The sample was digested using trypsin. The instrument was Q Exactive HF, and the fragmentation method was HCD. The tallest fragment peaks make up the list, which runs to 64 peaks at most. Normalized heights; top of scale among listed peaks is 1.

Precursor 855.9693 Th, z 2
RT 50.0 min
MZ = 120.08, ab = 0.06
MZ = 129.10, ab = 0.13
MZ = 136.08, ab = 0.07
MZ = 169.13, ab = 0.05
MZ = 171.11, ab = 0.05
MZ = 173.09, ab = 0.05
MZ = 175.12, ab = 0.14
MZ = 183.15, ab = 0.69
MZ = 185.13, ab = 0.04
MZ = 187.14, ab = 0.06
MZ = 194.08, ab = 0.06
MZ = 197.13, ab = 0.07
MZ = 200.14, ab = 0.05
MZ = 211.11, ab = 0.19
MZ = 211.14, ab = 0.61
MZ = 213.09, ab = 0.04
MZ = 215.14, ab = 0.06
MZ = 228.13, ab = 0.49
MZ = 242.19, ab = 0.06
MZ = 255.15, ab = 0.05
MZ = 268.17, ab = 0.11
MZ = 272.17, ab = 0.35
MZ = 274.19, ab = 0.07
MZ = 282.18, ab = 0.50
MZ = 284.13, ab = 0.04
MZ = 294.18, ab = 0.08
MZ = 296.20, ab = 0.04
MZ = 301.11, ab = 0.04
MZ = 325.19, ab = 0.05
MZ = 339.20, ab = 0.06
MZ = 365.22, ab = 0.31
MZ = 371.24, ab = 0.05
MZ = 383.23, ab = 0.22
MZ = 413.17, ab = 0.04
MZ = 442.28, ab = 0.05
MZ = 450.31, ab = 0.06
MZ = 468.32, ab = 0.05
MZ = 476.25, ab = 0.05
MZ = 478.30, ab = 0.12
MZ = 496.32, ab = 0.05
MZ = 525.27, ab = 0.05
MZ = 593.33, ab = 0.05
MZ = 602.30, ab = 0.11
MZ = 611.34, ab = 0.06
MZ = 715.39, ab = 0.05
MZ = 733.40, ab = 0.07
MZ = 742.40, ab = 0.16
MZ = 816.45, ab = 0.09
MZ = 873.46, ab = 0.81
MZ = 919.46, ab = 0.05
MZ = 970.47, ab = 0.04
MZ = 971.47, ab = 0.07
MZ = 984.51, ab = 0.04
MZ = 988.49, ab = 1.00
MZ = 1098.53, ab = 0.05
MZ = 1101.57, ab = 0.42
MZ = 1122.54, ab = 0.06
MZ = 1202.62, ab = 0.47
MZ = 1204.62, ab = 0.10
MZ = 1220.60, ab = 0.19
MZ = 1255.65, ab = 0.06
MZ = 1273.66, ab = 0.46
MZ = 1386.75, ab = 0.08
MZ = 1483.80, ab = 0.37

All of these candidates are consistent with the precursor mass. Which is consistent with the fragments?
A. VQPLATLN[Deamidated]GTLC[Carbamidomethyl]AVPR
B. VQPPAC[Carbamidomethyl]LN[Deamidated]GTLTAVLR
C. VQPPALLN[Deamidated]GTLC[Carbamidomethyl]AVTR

It is A, VQPLATLN[Deamidated]GTLC[Carbamidomethyl]AVPR. Looking at matched b and y ions, we get 17 for A, 6 for B and 6 for C.

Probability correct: 0.99
Fragment assignments: y9 at 988.49, y8 at 873.46, internal-PL-28 at 183.15, internal-PL at 211.14, internal-PLA at 282.18, b2 at 228.13, y11 at 1202.62, y12 at 1273.66, y10 at 1101.57, y14 at 1483.80, y2 at 272.17, internal-PLAT at 383.23, b2-17 at 211.11, y14^2+ at 742.40, y1 at 175.12, y5 at 602.30, internal-AVP at 268.17, y7 at 816.45, y13 at 1386.75, internal-VP at 197.13, y14-18^2+ at 733.40, y9-17 at 971.47, y12-18 at 1255.65, internal-PLATLN[Deamidated] at 611.34, internal-TL-28 at 187.14, internal-TL at 215.14, internal-QPL at 339.20, y2-17 at 255.15, a2 at 200.14, internal-VP-28 at 169.13, y6 at 715.39, b6-17 at 593.33, b3 at 325.19, internal-AT at 173.09, y4 at 442.28, internal-AV at 171.11, y3 at 371.24, internal-PLATL at 496.32, internal-LA at 185.13, y9-18 at 970.47